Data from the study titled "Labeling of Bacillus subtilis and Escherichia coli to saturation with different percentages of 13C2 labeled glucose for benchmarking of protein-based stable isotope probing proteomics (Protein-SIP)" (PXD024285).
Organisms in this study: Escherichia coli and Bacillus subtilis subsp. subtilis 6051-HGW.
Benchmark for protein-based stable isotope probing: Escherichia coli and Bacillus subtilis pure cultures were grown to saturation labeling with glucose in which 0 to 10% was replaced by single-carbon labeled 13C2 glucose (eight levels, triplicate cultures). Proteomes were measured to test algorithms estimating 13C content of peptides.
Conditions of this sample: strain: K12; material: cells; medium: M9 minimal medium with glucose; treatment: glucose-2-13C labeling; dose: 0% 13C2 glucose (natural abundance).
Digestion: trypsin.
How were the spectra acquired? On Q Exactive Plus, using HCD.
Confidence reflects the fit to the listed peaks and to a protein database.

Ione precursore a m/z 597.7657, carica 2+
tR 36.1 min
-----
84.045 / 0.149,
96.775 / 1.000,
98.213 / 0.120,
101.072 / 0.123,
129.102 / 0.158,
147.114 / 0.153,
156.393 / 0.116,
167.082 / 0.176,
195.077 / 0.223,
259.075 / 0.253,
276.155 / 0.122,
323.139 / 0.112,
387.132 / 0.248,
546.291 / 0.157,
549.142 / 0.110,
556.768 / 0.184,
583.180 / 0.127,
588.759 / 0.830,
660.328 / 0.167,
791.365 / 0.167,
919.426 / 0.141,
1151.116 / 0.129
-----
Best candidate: QM(ox)QMNAQAEK (confidence 0.99)
Elemental formula: C46H79N15O18S2
Monoisotopic mass: 1193.5169 Da
Bond coverage: 6 of 9
Source protein: Outer membrane protein assembly factor BamD (bamD, P0AC04)
Organism: Escherichia coli
Order not fixed by the main ion series: Q1-M2, A6-A8
Identified fragments: precursor-H2O++ 588.759, b2-NH3+ 259.075, b3-NH3+ 387.132, y6+ 660.328, y7+ 791.365, y1-H2O+ 129.102, y5+ 546.291, y1+ 147.114, Imm-E-H2O 84.045, y8+ 919.426, a1+ 101.072, y2+ 276.155